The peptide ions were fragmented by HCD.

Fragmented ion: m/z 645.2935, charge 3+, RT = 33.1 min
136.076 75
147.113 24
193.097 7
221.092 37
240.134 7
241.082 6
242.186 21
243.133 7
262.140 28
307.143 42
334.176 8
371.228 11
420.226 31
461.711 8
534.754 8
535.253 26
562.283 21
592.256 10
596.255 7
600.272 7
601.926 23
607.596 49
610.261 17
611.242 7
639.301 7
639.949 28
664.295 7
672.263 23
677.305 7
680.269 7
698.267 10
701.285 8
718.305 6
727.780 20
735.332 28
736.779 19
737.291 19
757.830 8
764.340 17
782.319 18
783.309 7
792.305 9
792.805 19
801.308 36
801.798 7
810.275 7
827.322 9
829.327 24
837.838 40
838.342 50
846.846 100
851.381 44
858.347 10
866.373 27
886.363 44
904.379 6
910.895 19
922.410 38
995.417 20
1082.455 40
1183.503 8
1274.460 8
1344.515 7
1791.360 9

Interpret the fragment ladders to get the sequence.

Converting the precursor at m/z 645.2935 (3+) to neutral mass gives 1932.859 Da.

y series, C-terminal end first, starting from the mass of water plus a proton (19.018):
y1 147.113: +128.095 = K
y2 307.143: +160.030 = C(+57.02)
y3 420.226: +113.083 = L/I
y4 535.253: +115.027 = D
y5 664.295: +129.042 = E
y6 735.332: +71.037 = A
y7 866.373: +131.041 = M
y8 995.417: +129.044 = E
y9 1082.455: +87.038 = S
Gap between the last y ion and the whole peptide (MH+): 851.41 = a gap, left open

Starting from a proton (1.007), the b series reads from the N-terminus:
b2 242.186: +241.179 = a gap that may be K + L/I (this step gives no order)
b3 371.228: +129.042 = E

b 371.228 plus y 1082.455 differs from the neutral mass plus two protons by 481.19 = a gap, left open

Reading, N- to C-terminus: <241.179>E<481.19>SEMAEDLC[+57.0215]K (unresolved stretches are given as masses). I and L are not distinguished.

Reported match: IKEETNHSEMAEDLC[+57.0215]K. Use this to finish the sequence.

- IK: calculated 241.179, observed 241.179
- ETNH: calculated 481.192, observed 481.19
Whole peptide: calculated 1932.856 Da, measured 1932.859.

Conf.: firm, 99%
Assigned peaks: 147.11 -> y1, 307.14 -> y2, 420.23 -> y3, 535.25 -> y4, 664.30 -> y5, 735.33 -> y6, 866.37 -> y7, 995.42 -> y8, 1082.46 -> y9, 610.26 -> y10(2+), 782.32 -> y13(2+), 846.85 -> y14(2+), 910.90 -> y15(2+), 607.60 -> y15(3+), 242.19 -> b2, 371.23 -> b3, 534.75 -> b9(2+), 600.27 -> b10(2+), 757.83 -> b13(2+), 718.31 -> y6-17, 837.84 -> y14-18(2+), 838.34 -> y14-17(2+), 461.71 -> b8-17(2+)
Likely co-fragmented peptide: YGLEEC[+57.0215]TC[+57.0215]ASSDGKDDK [z=3] - 221.09 -> b2, 262.14 -> y2, 334.18 -> b3, 562.28 -> y5, 677.31 -> y6, 764.34 -> y7, 922.41 -> y9